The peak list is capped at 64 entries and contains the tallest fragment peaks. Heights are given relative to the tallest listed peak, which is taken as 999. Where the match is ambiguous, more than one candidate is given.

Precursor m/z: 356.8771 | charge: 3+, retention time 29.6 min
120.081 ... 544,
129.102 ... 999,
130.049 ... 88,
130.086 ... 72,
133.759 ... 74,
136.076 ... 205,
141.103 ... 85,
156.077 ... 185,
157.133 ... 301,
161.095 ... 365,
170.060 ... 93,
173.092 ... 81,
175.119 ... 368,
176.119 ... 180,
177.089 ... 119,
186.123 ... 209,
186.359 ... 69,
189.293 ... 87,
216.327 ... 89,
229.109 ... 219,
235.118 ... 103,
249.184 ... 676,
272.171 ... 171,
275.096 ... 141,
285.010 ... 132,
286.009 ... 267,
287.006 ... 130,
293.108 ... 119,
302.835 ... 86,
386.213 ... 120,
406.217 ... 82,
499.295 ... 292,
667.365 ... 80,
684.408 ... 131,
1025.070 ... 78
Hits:
  AIEAGKINPR, probability 99%
Modifications: none
Chemical formula: C46H81N15O14
Theoretical neutral mass: 1067.6087 Da
Precursor mass error: +0.7 ppm
Bonds covered: 5 of 9
Labelled peaks: 157.133: a_2 | 175.119: y_1 | 272.171: y_2 | 386.213: y_3 | 499.295: y_4 | 684.408: y_6

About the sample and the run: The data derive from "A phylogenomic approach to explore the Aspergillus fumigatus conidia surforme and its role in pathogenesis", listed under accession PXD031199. Peptides were generated by digestion with trypsin. Instrument = Q Exactive HF.